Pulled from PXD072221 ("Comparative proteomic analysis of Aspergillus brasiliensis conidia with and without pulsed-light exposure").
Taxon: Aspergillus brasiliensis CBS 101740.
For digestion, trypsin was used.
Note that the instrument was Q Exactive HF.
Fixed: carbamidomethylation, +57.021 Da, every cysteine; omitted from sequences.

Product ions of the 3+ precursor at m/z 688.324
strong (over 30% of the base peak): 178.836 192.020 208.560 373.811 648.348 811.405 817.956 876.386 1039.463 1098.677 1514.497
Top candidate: RSLGYAYVNYNNTADGER (confidence 0.60)
Marked peaks: 648.348 b6, 811.405 b7, 876.386 y8, 1039.463 y9